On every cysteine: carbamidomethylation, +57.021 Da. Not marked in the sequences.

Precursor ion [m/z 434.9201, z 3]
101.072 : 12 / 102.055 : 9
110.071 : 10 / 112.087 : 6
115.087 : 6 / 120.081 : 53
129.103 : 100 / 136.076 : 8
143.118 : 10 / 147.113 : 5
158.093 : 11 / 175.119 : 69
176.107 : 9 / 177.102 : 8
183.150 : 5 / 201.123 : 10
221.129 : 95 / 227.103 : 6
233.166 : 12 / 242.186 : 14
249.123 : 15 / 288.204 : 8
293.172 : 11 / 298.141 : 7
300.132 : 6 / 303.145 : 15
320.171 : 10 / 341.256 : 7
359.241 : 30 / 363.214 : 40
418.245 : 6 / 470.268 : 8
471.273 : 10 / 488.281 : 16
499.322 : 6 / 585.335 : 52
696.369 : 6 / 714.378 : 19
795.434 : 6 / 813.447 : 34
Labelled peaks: 175.12 (y1 +R); 288.20 (y2 +L); 359.24 (y3 +A); 488.28 (y4 +E); 585.34 (y5 +P); 293.17 (y5^2+); 714.38 (y6 +E); 813.45 (y7 +V); 471.27 (y8^2+ +K); 249.12 (b2 +TF); 158.09 (y1-NH3); 470.27 (y4-H2O); 696.37 (y6-H2O); 795.43 (y7-H2O); 221.13 (a2); 227.10 (internal EP); 242.19 (internal LK); 298.14 (internal PEA); 341.26 (internal LKV); 102.06 (imm. E); 112.09 (imm. R-NH3); 120.08 (imm. F)
Sequence: TFLKVEPEALR, probability 99%
Modified residues: none
Formula: C60H99N15O17
Mass error: +3.2 ppm
Backbone bonds with an ion: 9 of 10
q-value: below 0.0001
Observed mass: 1301.738 Da
Order not shown by the fragments: T1-F2

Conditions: The sample was prepared from Streptomyces peucetius subsp. caesius. Digestion enzyme: trypsin. MS2 spectra: HCD, acquired on Q Exactive HF.